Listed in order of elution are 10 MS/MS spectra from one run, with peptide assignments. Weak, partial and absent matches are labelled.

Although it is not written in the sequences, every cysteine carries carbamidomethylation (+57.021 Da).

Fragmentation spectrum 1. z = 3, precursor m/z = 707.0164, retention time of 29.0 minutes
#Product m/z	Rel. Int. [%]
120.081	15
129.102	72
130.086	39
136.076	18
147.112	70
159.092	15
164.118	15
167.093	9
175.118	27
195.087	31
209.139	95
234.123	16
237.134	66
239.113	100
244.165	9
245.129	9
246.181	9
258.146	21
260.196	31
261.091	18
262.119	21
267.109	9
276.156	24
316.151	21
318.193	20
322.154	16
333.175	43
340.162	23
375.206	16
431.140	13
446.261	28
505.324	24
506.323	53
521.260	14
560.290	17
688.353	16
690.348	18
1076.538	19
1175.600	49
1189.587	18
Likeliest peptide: THTIWYKPVREDEESTK
Assignment confidence: 0.90
Calculated mass: 2118.0382 Da | Explained intensity: 32% | Cleavages seen: 4 of 16 | Order taken from the database: T1-H2, I4-K7, P8-T16
Matched peaks: {"129.102": "y1-H2O", "130.086": "y1-NH3", "136.076": "imm. Y", "147.112": "y1", "159.092": "y3-H2O 2+", "239.113": "b2", "322.154": "b3-H2O", "340.162": "b3", "1189.587": "y10"}

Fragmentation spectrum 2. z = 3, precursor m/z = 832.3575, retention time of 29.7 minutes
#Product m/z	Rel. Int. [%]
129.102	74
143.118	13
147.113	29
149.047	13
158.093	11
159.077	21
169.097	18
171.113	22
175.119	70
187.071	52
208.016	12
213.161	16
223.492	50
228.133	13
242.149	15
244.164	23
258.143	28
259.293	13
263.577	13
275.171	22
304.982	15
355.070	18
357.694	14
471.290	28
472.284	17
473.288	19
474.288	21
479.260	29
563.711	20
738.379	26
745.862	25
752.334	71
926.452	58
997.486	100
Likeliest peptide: GESPACSDHESGNAVASTSTAGFQK
Assignment confidence: 0.90
Calculated mass: 2494.0667 Da | Explained intensity: 46% | Cleavages seen: 7 of 24 | Order taken from the database: G1-E2, S3-V15, S17-T18, S19-A21, G22-F23
Matched peaks: {"129.102": "y1-H2O", "147.113": "y1", "159.077": "a2", "187.071": "b2", "242.149": "internal AVA", "258.143": "y2-NH3", "275.171": "y2", "479.260": "y4", "738.379": "y7", "926.452": "y9", "997.486": "y10"}

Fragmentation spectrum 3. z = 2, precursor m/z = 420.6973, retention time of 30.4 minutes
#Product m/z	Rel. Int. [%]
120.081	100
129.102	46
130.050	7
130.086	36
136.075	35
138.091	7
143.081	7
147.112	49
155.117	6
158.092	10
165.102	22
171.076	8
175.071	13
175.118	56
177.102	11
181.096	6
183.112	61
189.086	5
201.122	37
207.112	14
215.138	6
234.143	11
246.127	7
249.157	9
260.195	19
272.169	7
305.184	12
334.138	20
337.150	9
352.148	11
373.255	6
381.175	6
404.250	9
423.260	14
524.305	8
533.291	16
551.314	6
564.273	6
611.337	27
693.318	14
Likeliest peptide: FCLDSAK
Assignment confidence: 0.75
Matched peaks: {"120.081": "imm. F", "129.102": "y1-H2O", "130.086": "y1-NH3", "147.112": "y1", "201.122": "y2-NH3", "305.184": "y3", "533.291": "y5", "693.318": "y6"}

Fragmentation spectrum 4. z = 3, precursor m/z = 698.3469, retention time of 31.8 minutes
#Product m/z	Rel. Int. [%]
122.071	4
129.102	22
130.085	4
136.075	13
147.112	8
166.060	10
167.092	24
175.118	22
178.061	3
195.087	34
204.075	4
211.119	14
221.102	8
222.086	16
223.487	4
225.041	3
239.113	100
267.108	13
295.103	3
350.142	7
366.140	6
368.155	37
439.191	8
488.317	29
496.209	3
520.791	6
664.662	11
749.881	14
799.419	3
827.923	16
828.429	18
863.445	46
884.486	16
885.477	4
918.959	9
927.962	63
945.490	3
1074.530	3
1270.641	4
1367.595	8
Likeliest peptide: THEAGVGQSGERPPSDLISR
Assignment confidence: 0.90
Calculated mass: 2092.0297 Da | Explained intensity: 71% | Cleavages seen: 10 of 19 | Order taken from the database: G7-E11, P13-D16, L17-S19
Matched peaks: {"175.118": "y1", "211.119": "a2", "221.102": "b2-H2O", "239.113": "b2", "267.108": "internal HE", "350.142": "b3-H2O", "368.155": "b3", "439.191": "b4", "488.317": "y4", "496.209": "b5", "520.791": "y9 2+", "664.662": "y19 3+", "749.881": "y14 2+", "799.419": "y15 2+", "827.923": "y16 2+", "828.429": "y16 2+ iso1", "863.445": "y17 2+", "884.486": "y8", "918.959": "y18-H2O 2+", "927.962": "y18 2+"}

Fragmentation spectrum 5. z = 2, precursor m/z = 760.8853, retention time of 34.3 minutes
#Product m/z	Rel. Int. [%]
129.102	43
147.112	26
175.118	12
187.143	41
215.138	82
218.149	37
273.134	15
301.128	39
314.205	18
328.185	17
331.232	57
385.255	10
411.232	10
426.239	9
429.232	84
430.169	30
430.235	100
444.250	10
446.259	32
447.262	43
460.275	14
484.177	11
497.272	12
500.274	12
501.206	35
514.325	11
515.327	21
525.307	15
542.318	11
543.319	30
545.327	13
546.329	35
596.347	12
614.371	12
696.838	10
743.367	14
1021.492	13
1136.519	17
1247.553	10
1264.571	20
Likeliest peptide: KKQDFDENDILR
Assignment confidence: 0.90
Calculated mass: 1519.7631 Da | Explained intensity: 10% | Cleavages seen: 5 of 11 | Order taken from the database: F5-L11
Matched peaks: {"175.118": "y1", "385.255": "b3", "500.274": "b4", "696.838": "y11 2+", "1021.492": "y8", "1136.519": "y9", "1247.553": "y10-NH3", "1264.571": "y10"}

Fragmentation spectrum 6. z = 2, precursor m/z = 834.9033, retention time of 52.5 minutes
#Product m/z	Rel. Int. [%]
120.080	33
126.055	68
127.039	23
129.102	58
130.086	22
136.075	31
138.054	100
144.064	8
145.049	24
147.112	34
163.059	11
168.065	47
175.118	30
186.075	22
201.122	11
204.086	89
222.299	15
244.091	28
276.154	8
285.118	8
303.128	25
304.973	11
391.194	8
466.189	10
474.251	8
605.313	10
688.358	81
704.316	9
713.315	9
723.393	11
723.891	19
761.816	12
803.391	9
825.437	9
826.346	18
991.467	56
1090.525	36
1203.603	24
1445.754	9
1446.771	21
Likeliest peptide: TSNYLVSTDPTDLSR
Assignment confidence: 0.99
Calculated mass: 1667.8002 Da | Explained intensity: 30% | Cleavages seen: 7 of 14 | Order taken from the database: T1-N3, S7-T8, P10-S14
Matched peaks: {"136.075": "imm. Y", "175.118": "y1", "285.118": "b3-H2O", "303.128": "b3", "391.194": "internal NYL", "466.189": "b4", "688.358": "y6", "803.391": "y7", "991.467": "y9", "1090.525": "y10", "1203.603": "y11"}

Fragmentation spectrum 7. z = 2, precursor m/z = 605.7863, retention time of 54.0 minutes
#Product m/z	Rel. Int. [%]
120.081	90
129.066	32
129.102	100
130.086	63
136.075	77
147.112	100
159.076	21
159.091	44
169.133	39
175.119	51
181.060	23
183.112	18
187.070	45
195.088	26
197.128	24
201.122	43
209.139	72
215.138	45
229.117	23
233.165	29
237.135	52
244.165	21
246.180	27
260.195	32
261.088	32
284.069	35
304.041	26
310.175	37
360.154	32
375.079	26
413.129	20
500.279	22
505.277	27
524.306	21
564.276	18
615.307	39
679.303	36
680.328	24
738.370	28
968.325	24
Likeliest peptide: QDADAWTLYK
Assignment confidence: 0.90
Calculated mass: 1209.5666 Da | Explained intensity: 30% | Cleavages seen: 3 of 9 | Order taken from the database: Q1-W6, T7-L8
Matched peaks: {"129.102": "y1-H2O", "130.086": "y1-NH3", "136.075": "imm. Y", "147.112": "y1", "159.091": "imm. W", "310.175": "y2", "413.129": "b4-NH3", "524.306": "y4"}

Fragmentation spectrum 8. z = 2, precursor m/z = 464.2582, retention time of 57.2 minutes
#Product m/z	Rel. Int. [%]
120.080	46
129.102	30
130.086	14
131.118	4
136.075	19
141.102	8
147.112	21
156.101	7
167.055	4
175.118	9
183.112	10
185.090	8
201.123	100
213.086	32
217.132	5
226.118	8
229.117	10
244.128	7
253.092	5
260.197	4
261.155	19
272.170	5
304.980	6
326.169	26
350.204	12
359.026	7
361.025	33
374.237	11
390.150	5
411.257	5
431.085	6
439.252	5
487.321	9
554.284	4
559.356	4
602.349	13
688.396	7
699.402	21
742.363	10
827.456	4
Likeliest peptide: DLPDILNK
Assignment confidence: 0.99
Calculated mass: 926.5073 Da | Explained intensity: 61% | Cleavages seen: 6 of 7 | Order taken from the database: D1-L2
Matched peaks: {"129.102": "y1-H2O", "130.086": "y1-NH3", "147.112": "y1", "185.090": "internal PD-CO", "201.123": "a2", "213.086": "internal PD", "229.117": "b2", "244.128": "y2-NH3", "261.155": "y2", "326.169": "b3", "350.204": "y6 2+", "374.237": "y3", "439.252": "internal LPDI", "487.321": "y4", "554.284": "b5", "602.349": "y5", "699.402": "y6"}

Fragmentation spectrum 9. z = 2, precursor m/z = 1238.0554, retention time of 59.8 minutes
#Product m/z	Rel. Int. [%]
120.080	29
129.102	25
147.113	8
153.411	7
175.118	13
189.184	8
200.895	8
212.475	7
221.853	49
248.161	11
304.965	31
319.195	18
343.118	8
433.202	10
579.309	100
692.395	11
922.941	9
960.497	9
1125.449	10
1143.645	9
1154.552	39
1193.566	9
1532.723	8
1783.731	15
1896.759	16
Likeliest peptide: MSLQTDEDEHSIEMHLPYTAK
Assignment confidence: 0.90
Calculated mass: 2474.1094 Da | Explained intensity: 40% | Cleavages seen: 5 of 20 | Order taken from the database: M1-E13, M14-H15, P17-Y18, T19-A20
Matched peaks: {"129.102": "y1-H2O", "147.113": "y1", "319.195": "y3", "579.309": "y5", "692.395": "y6", "960.497": "y8", "1783.731": "b15"}

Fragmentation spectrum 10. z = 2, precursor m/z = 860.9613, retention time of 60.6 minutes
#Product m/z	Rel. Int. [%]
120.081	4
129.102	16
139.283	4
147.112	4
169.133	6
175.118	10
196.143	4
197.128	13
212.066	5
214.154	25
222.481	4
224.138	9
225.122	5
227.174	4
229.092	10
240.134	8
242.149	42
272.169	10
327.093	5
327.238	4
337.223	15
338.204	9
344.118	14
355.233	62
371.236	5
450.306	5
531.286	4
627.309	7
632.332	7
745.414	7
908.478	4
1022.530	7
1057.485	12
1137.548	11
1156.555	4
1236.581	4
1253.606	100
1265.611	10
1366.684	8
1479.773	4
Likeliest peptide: QLLIPVGEQNEEVPR
Assignment confidence: 0.99
Calculated mass: 1719.9155 Da | Explained intensity: 74% | Cleavages seen: 8 of 14 | Order taken from the database: Q1-L2, G7-E12
Matched peaks: {"169.133": "internal PV-CO", "175.118": "y1", "197.128": "internal PV", "214.154": "a2", "224.138": "b2-H2O", "225.122": "b2-NH3", "227.174": "internal LL", "242.149": "b2", "272.169": "y2", "327.238": "a3", "337.223": "b3-H2O", "338.204": "b3-NH3", "355.233": "b3", "371.236": "y3", "450.306": "b4-H2O", "627.309": "y11 2+", "1057.485": "y9", "1156.555": "y10", "1236.581": "y11-NH3", "1253.606": "y11", "1366.684": "y12", "1479.773": "y13"}
Looks chimeric with: NNDLQDNYLTELNR (2+, m/z 861.40): b2 229.092, b3 344.118, y4 531.286, y5 632.332, y6 745.414, y7 908.478, y9 1137.548, y10 1265.611

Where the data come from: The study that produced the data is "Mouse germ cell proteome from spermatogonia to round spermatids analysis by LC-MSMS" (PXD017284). Sample source (organism): Mus musculus. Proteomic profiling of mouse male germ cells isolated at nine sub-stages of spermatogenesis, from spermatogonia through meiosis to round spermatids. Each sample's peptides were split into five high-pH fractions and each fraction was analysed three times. Sample conditions: material: male germ cells; fraction: fraction 1. Protease for the digest: trypsin. Spectra were recorded on Q Exactive HF using HCD fragmentation.